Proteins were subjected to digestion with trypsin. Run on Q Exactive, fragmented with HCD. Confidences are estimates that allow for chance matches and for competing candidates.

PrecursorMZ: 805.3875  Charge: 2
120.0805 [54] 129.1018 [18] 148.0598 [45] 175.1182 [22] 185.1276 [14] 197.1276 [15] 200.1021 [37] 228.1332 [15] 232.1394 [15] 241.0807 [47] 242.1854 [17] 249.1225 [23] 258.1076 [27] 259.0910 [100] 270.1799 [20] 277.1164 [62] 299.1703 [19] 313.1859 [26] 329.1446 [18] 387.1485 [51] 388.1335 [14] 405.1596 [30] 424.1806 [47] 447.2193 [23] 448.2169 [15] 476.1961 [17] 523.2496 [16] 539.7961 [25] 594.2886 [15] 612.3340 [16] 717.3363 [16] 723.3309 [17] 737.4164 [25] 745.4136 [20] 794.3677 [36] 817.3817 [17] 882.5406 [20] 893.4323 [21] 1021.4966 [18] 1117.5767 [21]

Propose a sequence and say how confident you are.
- FEFVAEAVQLAQEE, 99%

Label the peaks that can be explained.
120.0805 [Imm-F], 148.0598 [y1], 185.1276 [int LA], 200.1021 [int AQ], 228.1332 [int VQ], 249.1225 [a2], 258.1076 [int QE], 259.0910 [y2-18], 277.1164 [b2], 299.1703 [int AVQ], 313.1859 [int QLA], 329.1446 [int AQE], 387.1485 [y3-18], 388.1335 [y3-17], 405.1596 [y3], 424.1806 [b3], 447.2193 [int EFVA], 476.1961 [y4], 523.2496 [b4], 594.2886 [b5], 717.3363 [y6], 723.3309 [b6], 794.3677 [b7], 893.4323 [b8], 1021.4966 [b9]

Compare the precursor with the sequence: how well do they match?
The m/z should be 805.3909 in theory, so the error is -4.2 ppm.

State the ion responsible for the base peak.
The peak at m/z 259.0910 comes from y2-18, that is, the last 2 residues (EE), charge 1+ after loss of water.